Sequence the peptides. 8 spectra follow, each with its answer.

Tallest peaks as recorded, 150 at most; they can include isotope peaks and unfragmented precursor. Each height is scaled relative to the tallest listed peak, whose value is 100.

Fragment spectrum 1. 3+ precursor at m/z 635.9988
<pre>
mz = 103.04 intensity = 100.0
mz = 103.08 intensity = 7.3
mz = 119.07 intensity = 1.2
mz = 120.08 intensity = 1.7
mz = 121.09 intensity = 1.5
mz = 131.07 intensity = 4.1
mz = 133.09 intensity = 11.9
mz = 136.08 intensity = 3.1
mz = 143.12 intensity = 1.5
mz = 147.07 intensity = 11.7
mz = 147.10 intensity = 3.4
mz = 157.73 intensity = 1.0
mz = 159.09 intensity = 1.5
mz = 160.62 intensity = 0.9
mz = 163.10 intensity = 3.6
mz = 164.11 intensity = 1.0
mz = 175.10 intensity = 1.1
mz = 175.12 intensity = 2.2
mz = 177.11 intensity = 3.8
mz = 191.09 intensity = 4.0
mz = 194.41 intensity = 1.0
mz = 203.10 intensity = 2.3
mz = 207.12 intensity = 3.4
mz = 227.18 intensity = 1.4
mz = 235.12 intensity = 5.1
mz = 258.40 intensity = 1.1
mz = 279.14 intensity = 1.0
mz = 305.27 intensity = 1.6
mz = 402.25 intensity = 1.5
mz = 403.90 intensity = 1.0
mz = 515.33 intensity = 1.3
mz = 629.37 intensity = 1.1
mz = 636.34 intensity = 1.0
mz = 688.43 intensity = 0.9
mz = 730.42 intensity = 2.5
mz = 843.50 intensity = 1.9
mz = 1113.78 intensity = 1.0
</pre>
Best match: TEWNAYNALLTNLGGLR - good
Precursor mass error: +0.1 ppm; From protein: Beta protein (H16_A0011, Q0KFQ8); Stretches of unproven order: T1-L9, G14-L16
Fragment matches: Y immonium at 136.08, W immonium at 159.09, y1 at 175.12, a2 at 203.10, y4 at 402.25, y5 at 515.33, y6 at 629.37, y7 at 730.42, y8 at 843.50

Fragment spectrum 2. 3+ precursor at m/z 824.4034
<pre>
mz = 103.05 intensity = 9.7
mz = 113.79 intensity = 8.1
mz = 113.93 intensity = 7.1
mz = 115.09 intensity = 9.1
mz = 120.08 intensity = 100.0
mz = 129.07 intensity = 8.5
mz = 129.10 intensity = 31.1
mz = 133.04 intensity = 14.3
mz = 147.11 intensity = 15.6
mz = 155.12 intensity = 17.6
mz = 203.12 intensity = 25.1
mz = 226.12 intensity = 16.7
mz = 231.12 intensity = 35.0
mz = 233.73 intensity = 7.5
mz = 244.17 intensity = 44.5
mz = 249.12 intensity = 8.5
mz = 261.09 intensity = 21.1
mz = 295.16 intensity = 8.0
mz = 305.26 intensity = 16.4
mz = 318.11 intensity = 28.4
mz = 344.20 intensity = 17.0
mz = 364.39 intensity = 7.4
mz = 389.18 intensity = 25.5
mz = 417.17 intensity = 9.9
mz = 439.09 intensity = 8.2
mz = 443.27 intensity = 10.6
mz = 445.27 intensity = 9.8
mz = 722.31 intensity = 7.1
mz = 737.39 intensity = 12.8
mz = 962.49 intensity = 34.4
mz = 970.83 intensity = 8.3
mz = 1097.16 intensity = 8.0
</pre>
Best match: VMLVVNTASEC(cam)GFTPQYEGLQK - good
Precursor mass error: +0.5 ppm; From protein: Glutathione peroxidase (H16_A3102, Q0K744); Stretches of unproven order: V1-M2, V5-T14, P15-Q16, Y17-E18, G19-Q21
Fragment matches: F immonium at 120.08, y1-H2O at 129.10, C(cam) immonium at 133.04, y1 at 147.11, a2 at 203.12, int(PQ) at 226.12, b2 at 231.12, int(FT) at 249.12, b3 at 344.20, int(PQY) at 389.18, b4 at 443.27, y4 at 445.27, y6 at 737.39, y8 at 962.49

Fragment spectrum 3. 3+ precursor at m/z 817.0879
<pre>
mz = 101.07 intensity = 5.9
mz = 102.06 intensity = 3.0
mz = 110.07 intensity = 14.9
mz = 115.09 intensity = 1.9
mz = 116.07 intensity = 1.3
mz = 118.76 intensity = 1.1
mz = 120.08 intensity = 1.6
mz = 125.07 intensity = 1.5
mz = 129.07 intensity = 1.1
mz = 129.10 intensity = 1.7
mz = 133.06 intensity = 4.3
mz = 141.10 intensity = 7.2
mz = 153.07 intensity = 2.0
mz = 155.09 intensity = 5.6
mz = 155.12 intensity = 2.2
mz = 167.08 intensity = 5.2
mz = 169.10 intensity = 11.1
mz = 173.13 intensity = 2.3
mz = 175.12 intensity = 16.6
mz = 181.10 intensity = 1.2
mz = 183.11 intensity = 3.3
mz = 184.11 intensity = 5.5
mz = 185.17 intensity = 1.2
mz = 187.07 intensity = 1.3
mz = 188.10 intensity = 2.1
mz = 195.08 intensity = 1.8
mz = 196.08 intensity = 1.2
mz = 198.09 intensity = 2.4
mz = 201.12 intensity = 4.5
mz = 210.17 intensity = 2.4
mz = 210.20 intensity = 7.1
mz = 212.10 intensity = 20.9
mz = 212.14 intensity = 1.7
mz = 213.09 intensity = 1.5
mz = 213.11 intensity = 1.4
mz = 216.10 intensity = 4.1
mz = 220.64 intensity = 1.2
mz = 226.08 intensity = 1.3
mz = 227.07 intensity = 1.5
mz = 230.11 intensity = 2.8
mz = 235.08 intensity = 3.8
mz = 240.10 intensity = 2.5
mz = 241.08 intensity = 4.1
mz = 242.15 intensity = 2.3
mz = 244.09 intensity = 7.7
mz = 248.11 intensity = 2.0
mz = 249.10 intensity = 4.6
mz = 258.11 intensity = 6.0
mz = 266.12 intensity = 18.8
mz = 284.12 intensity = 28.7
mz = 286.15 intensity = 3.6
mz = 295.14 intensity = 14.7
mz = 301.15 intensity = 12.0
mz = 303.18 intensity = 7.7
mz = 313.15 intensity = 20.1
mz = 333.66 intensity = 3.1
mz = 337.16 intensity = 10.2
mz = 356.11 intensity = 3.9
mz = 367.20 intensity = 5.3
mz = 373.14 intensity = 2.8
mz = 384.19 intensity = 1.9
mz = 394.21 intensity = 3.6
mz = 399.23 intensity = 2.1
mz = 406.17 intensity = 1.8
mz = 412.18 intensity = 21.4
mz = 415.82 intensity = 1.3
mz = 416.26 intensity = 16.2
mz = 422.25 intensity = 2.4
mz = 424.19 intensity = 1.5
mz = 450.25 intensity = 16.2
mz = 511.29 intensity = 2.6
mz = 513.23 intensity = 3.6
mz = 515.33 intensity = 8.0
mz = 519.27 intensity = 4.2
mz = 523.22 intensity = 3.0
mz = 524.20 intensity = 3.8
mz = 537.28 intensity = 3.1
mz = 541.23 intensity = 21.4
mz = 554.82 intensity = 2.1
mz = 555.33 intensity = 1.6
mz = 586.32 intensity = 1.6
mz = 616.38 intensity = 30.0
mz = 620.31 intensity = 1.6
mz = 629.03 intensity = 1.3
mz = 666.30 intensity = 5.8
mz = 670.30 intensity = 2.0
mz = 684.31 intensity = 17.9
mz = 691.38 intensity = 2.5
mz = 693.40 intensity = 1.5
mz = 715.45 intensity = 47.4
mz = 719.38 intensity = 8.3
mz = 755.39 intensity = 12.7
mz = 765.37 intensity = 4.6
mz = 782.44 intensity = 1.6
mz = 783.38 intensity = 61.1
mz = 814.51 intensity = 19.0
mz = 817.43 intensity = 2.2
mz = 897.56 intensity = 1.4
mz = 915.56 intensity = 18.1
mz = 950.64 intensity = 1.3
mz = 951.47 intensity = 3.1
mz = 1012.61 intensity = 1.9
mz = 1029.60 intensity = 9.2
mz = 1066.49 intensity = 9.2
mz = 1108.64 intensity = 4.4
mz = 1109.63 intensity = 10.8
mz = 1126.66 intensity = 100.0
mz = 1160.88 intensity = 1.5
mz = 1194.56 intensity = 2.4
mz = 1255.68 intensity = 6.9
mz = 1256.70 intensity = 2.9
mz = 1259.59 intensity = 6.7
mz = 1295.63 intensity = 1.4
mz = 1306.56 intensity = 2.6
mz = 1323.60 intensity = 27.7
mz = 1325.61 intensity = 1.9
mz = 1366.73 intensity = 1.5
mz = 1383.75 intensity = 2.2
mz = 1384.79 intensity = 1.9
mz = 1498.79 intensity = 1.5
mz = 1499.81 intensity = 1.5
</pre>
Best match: HQAISM(ox)VPADQEPNTVVTVLQR - firm
Precursor mass error: -0.5 ppm; From protein: Protein GrpE (grpE, Q0KCJ3); Stretches of unproven order: H1-Q2, P8-A9
Fragment matches: Q immonium at 101.07, E immonium at 102.06, H immonium at 110.07, int(PA-CO) at 141.10, int(PA) at 169.10, int(IS-CO) at 173.13, y1 at 175.12, int(IS-H2O) at 183.11, int(PN-CO) at 184.11, int(AD) at 187.07, int(NT-CO) at 188.10, int(NT-H2O) at 198.09, int(IS) at 201.12, int(PN) at 212.10, int(PN) isotope at 213.11, int(NT) at 216.10, int(QE-CO) at 230.11, int(SM(ox)) at 235.08, int(QE-H2O) at 240.10, int(LQ) at 242.15, int(DQ) at 244.09, b2-H2O at 248.11, b2-NH3 at 249.10, int(QE) at 258.11, b2 at 266.12, int(PAD) at 284.12, y2-NH3 at 286.15, int(PNT-H2O) at 295.14, y2 at 303.18, int(PNT) at 313.15, b6-H2O(2+) at 333.66, b3 at 337.16, int(DQE) at 373.14, y3-NH3 at 399.23, y3 at 416.26, a4 at 422.25, b4 at 450.25, int(PNTVV) at 511.29, y4 at 515.33, b5-H2O at 519.27, b5 at 537.28, int(PADQE) at 541.23, y10-H2O(2+) at 554.82, y5 at 616.38, b6-CH4SO at 620.31, b6-H2O at 666.30, b6 at 684.31, y6 at 715.45, b7-CH4SO at 719.38, a7 at 755.39, b7-H2O at 765.37, b7 at 783.38, y7 at 814.51, y8 at 915.56, b9 at 951.47, y9 at 1029.60, b10 at 1066.49, y10-H2O at 1108.64, y10-NH3 at 1109.63, y10 at 1126.66, b11 at 1194.56, b12-CH4SO at 1259.59, b12-NH3 at 1306.56, b12 at 1323.60, y12-NH3 at 1366.73, y12 at 1383.75, y13 at 1498.79

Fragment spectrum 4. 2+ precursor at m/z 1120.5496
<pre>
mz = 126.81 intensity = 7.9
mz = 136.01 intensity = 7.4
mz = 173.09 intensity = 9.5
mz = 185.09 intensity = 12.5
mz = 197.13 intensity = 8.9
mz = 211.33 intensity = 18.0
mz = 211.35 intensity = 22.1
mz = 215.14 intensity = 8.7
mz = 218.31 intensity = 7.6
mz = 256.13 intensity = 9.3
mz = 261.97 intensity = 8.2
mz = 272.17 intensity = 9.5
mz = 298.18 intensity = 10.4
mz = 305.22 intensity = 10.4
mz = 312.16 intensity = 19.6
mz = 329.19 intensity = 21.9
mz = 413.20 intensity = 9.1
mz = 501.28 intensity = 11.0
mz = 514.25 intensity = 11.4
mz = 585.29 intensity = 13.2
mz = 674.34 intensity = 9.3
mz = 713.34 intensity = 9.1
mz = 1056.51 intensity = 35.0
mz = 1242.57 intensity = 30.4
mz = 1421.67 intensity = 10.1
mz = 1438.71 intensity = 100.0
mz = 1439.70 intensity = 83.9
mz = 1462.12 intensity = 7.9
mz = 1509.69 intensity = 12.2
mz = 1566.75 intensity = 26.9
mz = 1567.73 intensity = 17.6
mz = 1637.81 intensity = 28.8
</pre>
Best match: DTLTTAAGAPVADNQNAQTAGPR - good
Precursor mass error: +0.8 ppm; From protein: Catalase (katE1, Q0K737); Stretches of unproven order: D1-A6, G8-A9, P10-V11, A12-D13, N14-Q18, T19-A20, P22-R23
Fragment matches: int(TA) at 173.09, int(PV) at 197.13, int(TL) at 215.14, y2 at 272.17, b3-H2O at 312.16, y3 at 329.19, b4-H2O at 413.20, y5 at 501.28, b5-H2O at 514.25, b6-H2O at 585.29, b7 at 674.34, b8-H2O at 713.34, y10 at 1056.51, y12 at 1242.57, y14-NH3 at 1421.67, y14 at 1438.71, y16 at 1566.75, y17 at 1637.81

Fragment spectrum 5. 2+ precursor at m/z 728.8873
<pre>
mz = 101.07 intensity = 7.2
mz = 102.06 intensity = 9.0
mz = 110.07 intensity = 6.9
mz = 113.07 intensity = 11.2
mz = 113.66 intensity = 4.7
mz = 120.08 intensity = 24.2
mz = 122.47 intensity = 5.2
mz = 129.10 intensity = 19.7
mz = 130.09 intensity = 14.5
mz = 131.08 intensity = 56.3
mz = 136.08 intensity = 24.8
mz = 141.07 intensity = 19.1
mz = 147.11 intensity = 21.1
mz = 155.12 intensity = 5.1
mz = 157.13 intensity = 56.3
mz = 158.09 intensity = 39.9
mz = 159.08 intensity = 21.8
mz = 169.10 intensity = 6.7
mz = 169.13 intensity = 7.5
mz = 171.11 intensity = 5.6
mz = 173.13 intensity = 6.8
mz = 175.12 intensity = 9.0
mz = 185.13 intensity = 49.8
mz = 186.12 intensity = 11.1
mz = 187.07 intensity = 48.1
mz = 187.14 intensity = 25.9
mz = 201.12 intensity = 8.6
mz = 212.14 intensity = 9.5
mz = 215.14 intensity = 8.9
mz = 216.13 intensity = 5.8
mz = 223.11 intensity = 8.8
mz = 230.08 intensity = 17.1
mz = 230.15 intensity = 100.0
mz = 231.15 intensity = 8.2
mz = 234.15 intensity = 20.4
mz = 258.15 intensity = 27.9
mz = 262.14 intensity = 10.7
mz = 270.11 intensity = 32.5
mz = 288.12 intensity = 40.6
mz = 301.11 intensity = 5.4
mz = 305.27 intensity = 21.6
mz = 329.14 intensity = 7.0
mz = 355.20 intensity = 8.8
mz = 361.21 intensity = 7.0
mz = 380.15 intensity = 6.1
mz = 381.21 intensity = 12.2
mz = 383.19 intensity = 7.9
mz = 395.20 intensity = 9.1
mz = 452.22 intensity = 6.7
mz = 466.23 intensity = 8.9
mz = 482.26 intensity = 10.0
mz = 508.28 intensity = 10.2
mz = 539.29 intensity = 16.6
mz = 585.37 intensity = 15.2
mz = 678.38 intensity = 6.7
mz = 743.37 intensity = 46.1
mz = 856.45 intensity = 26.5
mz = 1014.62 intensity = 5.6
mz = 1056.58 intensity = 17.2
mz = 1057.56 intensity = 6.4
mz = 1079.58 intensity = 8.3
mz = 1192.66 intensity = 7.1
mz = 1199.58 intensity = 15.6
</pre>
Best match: GETLSLIGFGTFSK - firm
Precursor mass error: -0.6 ppm; From protein: DNA-binding protein HU family (hupB2, Q0K5I0); Stretches of unproven order: G1-E2, S5-L6, G8-F9
Fragment matches: E immonium at 102.06, F immonium at 120.08, y1-H2O at 129.10, y1-NH3 at 130.09, y1 at 147.11, a2 at 159.08, b2 at 187.07, y2-H2O at 216.13, y2 at 234.15, b3-H2O at 270.11, b3 at 288.12, y3 at 381.21, b4-H2O at 383.19, y4 at 482.26, y5 at 539.29, y7 at 743.37, y8 at 856.45, y10 at 1056.58

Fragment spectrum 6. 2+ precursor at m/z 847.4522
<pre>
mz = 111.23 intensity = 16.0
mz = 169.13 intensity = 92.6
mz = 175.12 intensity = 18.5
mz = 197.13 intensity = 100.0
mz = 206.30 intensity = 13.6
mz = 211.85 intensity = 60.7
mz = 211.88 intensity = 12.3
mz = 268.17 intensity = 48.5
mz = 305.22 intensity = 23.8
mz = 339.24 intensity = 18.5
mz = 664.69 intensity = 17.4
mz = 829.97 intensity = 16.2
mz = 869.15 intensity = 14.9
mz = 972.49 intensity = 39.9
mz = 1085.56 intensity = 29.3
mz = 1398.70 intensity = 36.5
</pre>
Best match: VPVANQIEANQQLNR - good
Precursor mass error: -0.5 ppm; From protein: Tetratricopeptide repeat protein (H16_B2203, Q0JZ39); Stretches of unproven order: V1-P2, A4-Q6, E8-N14
Fragment matches: a2 at 169.13, y1 at 175.12, b2 at 197.13, int(PVA) at 268.17, y8 at 972.49, y9 at 1085.56, y12 at 1398.70

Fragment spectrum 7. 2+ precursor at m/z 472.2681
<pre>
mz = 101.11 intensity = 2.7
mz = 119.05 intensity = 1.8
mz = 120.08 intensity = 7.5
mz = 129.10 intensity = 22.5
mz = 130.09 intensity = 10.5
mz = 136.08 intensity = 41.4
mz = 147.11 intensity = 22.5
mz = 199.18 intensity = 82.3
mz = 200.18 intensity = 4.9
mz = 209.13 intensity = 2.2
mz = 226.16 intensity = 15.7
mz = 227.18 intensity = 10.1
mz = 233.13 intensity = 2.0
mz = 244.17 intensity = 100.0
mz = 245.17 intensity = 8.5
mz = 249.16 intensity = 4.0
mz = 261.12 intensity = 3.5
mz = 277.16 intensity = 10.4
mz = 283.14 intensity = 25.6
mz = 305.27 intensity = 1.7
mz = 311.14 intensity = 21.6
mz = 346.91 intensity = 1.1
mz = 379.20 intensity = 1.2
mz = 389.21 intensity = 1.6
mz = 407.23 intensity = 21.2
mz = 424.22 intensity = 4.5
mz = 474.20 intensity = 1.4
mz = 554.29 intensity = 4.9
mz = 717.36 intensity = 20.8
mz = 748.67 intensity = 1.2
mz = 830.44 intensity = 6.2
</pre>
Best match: IIYFYPK - firm
Precursor mass error: +0.2 ppm; From protein: Alkyl hydroperoxide reductase C (H16_A1460, Q0KBM6); Stretches of unproven order: none
Fragment matches: K immonium at 101.11, F immonium at 120.08, y1-H2O at 129.10, y1-NH3 at 130.09, Y immonium at 136.08, y1 at 147.11, a2 at 199.18, a2 isotope at 200.18, y2-H2O at 226.16, b2 at 227.18, int(YP-CO) at 233.13, y2 at 244.17, y2 isotope at 245.17, int(IY-CO) at 249.16, int(YP) at 261.12, int(IY) at 277.16, int(YF-CO) at 283.14, int(YF) at 311.14, y3 at 407.23, int(IYF) at 424.22, int(YFY) at 474.20, y4 at 554.29, y5 at 717.36

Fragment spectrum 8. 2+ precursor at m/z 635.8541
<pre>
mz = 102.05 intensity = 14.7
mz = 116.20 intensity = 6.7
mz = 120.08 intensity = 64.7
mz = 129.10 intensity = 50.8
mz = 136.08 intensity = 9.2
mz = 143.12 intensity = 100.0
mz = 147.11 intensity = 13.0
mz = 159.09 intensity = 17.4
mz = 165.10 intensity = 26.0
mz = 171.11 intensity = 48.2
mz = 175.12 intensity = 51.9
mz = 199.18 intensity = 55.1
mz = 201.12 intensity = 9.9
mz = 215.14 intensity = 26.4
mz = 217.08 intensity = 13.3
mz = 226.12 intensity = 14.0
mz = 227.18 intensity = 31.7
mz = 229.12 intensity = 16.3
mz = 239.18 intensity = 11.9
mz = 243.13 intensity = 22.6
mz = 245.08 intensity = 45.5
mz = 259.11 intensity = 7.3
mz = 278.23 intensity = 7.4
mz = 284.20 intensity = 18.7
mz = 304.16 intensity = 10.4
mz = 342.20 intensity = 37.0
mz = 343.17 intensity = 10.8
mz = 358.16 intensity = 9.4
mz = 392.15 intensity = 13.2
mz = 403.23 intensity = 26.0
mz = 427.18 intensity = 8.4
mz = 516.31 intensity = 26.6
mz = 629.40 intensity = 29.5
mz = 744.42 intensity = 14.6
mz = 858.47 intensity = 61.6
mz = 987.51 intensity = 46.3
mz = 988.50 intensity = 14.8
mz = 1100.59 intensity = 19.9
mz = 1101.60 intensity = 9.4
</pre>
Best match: GLLENDIIVER - firm
Precursor mass error: +0.6 ppm; From protein: FAD assembly factor SdhE (H16_A2628, Q0K8G1); Stretches of unproven order: G1-L2
Fragment matches: E immonium at 102.05, a2 at 143.12, b2 at 171.11, y1 at 175.12, int(LL-CO) at 199.18, int(DI-CO) at 201.12, int(LE-CO) at 215.14, int(LL) at 227.18, int(DI) at 229.12, int(LE) at 243.13, b3 at 284.20, y2 at 304.16, int(DII) at 342.20, y3 at 403.23, y4 at 516.31, y5 at 629.40, y6 at 744.42, y7 at 858.47, y8 at 987.51, y9 at 1100.59

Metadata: Sample species: Cupriavidus necator H16. Promoter pull-down assays with crude protein extracts of a Ralstonia eutropha (Cupriavidus necator) H16-derived PHA copolymer-producing strain were used to find putative transcriptional regulators of the phasin gene phaP1 and the depolymerase genes phaZ3 and phaZ5. Extracts came from the growth phase (24 h, basal PHA) and the PHA-accumulation phase (72 h) on canola oil. Proteins were cut into peptides with trypsin. Instrument used: Q Exactive HF. Fragment peaks have been charge-reduced to 1+ wherever their charge could be determined.